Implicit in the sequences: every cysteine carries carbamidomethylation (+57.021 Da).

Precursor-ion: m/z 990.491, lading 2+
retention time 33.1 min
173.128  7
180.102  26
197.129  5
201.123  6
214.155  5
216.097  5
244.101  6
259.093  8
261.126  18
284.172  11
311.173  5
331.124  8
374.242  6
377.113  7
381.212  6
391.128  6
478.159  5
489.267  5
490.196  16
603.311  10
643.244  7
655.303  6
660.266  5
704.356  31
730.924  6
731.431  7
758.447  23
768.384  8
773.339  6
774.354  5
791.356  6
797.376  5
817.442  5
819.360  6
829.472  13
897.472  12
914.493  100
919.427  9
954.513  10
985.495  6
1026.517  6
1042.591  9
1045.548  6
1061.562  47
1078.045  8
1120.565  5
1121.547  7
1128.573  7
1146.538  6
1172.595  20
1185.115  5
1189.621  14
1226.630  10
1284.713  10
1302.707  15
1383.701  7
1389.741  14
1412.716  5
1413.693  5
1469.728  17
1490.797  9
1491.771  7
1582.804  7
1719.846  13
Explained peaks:
m/z 374.242: y3
m/z 489.267: y4
m/z 603.311: y5
m/z 704.356: y6
m/z 817.442: y7
m/z 914.493: y8
m/z 1061.562: y9
m/z 1189.621: y10
m/z 1302.707: y11
m/z 1389.741: y12
m/z 1490.797: y13
m/z 1719.846: y15
m/z 261.126: b2
m/z 490.196: b4
m/z 791.356: b7
m/z 919.427: b8
m/z 897.472: y8-NH3
m/z 1172.595: y10-NH3
m/z 1284.713: y11-H2O
m/z 197.129: b2-CH4SO
m/z 311.173: b3-CH4SO
m/z 660.266: b6-H2O
m/z 173.128: SL-CO internal
m/z 201.123: SL internal
m/z 216.097: TN internal
m/z 331.124: NDT internal
m/z 377.113: M(+15.99)ND internal
m/z 478.159: M(+15.99)NDT internal
m/z 655.303: PITNDN internal
Peptide matches: {"LM(+15.99)NDTSLQFPITNDNIK": "99%"}
PTMs: oxidation on M2
Calculated monoisotopic mass: 1978.9670 Da
Explained intensity: 60%
Backbone bonds with an ion: 12 of 16
Stretches of unproven order: L1-M2, N3-D4, N15-K17

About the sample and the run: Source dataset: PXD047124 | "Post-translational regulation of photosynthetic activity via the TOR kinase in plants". Organism of origin: Nicotiana benthamiana. Sample details: material: leaf; treatment: biotin labelling; extract: streptavidin enrichment of biotinylated proteins. For digestion, trypsin was used. Data were collected with HCD fragmentation on Q Exactive.